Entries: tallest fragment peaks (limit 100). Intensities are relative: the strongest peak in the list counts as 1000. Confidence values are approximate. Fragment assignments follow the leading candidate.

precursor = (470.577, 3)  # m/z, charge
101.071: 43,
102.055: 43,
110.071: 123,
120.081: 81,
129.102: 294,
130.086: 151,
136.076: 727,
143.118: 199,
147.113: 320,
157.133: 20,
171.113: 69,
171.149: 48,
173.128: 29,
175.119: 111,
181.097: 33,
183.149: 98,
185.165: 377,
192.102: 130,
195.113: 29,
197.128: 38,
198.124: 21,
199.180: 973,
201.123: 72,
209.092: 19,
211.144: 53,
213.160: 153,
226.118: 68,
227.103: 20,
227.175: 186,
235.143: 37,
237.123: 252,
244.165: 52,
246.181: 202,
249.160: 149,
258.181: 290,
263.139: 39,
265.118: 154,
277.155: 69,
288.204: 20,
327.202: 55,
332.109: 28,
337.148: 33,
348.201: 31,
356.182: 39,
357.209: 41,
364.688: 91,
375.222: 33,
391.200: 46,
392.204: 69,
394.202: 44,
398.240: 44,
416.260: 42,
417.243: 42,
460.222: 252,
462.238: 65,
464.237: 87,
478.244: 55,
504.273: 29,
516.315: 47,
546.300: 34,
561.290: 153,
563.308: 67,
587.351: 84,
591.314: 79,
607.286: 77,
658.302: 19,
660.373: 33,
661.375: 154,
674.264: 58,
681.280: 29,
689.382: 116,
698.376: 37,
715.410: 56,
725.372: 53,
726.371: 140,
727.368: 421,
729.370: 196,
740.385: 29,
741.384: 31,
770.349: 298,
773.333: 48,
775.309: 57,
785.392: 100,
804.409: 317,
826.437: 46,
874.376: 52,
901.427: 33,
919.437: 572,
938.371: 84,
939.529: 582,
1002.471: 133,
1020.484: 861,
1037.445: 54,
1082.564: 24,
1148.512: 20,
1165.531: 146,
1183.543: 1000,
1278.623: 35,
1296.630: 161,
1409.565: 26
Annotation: 147.113 = y1, 246.181 = y2, 375.222 = y3, 561.290 = y5, 689.382 = y6, 804.409 = y7, 919.437 = y8, 460.222 = y8^2+, 1020.484 = y9, 1183.543 = y10, 1296.630 = y11, 227.175 = b2, 129.102 = y1-H2O, 130.086 = y1-NH3, 901.427 = y8-H2O, 1002.471 = y9-H2O, 1165.531 = y10-H2O, 1278.623 = y11-H2O, 199.180 = a2, 237.123 = int YT-CO, 249.160 = int IY-CO, 265.118 = int YT, 277.155 = int IY, 332.109 = int TN(+0.98)D, 102.055 = immonium E, 136.076 = immonium Y
Sequences that fit:
  LIYTN(+0.98)DKGEEVK (prob. 0.99)
Modifications: deamidation on N5; Chemical formula: C62H100N14O23; Explained intensity: 55%; Cleavages seen: 10 of 11; Measured neutral mass: 1408.709 Da

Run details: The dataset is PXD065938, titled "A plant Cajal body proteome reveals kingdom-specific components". Sample: Nicotiana benthamiana. Recorded for this sample: material: leaf nuclear fractions and isolated Cajal bodies; extract: fluorescence-activated sorted nuclei and particles, crosslink reversed; method: label-free, Orbitrap Exploris 480, top20 HCD; pooled peak list. The proteins had been digested by trypsin. Fragments with a clear isotope pattern were recalculated as singly charged ions.